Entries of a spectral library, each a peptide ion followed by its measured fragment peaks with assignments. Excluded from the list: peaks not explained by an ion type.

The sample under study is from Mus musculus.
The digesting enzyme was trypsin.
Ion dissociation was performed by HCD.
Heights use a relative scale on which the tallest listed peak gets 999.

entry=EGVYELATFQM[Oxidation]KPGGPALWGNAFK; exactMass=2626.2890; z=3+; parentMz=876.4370
120.08; 131 [immonium F]
129.10; 371 [y1-H2O]
130.09; 46 [y1-NH3]
136.08; 763 [immonium Y]
147.11; 171 [y1]
155.08; 37 [int. PG]
169.06; 129 [b2-H2O]
187.07; 376 [b2]
212.10; 42 [int. PGG]
226.12; 60 [int. GPA]
240.13; 62 [y4++]
258.14; 48 [a3]
265.12; 77 [int. YE-CO]
268.13; 40 [b3-H2O]
276.14; 290 [int. FQ]
286.14; 310 [b3]
293.11; 479 [int. YE]
294.18; 72 [y2]
365.22; 43 [y3]
406.20; 137 [int. YEL]
431.19; 131 [b4-H2O]
449.20; 58 [b4]
536.28; 162 [y5]
560.23; 180 [b5-H2O]
607.82; 54 [y12++]
671.87; 77 [y13++]
705.33; 41 [y6-NH3]
722.36; 177 [y6]
835.45; 59 [y7]
901.47; 66 [y17-CH4SO++]
933.46; 64 [y17++]
936.99; 123 [y18-CH4SO++]
968.99; 129 [y18++]
993.54; 54 [y19-CH4SO++]
1003.54; 69 [y9]
1016.53; 43 [y19-H2O++]
1025.53; 189 [y19++]
1060.56; 48 [y10]
1090.05; 53 [y20++]
1117.57; 54 [y11]
1214.63; 999 [y12]
1342.73; 153 [y13]
Conf.: very strong

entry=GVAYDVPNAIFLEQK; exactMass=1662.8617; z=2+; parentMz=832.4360
120.08; 86 [immonium F]
129.10; 323 [a2]
130.09; 20 [y1-NH3]
136.08; 276 [immonium Y]
147.11; 48 [y1]
157.10; 443 [b2]
207.11; 177 [int. AY-CO]
212.10; 74 [int. PN]
228.13; 375 [b3]
235.11; 111 [int. AY]
257.16; 22 [y2-H2O]
258.15; 48 [y2-NH3]
261.16; 51 [int. IF]
275.17; 93 [y2]
279.10; 149 [int. YD]
283.14; 245 [int. PNA]
332.20; 20 [int. AIF]
350.13; 439 [int. AYD]
363.20; 47 [a4]
371.19; 56 [int. LEQ]
378.17; 21 [int. YDV]
386.20; 110 [y3-H2O]
391.20; 18 [b4]
396.22; 160 [int. PNAI]
404.21; 101 [y3]
449.20; 50 [int. VAYD]
478.23; 45 [a5]
488.21; 58 [b5-H2O]
506.22; 143 [b5]
517.30; 215 [y4]
518.26; 39 [int. FLEQ]
530.29; 71 [y9++]
543.29; 151 [int. PNAIF]
577.30; 39 [a6]
587.28; 17 [b6-H2O]
605.29; 68 [b6]
656.38; 88 [int. PNAIFL]
664.37; 316 [y5]
777.45; 75 [y6]
848.49; 64 [y7]
962.53; 56 [y8]
1041.57; 26 [y9-H2O]
1059.58; 999 [y9]
1158.65; 139 [y10]
1273.68; 133 [y11]
1436.74; 24 [y12]
Conf.: very strong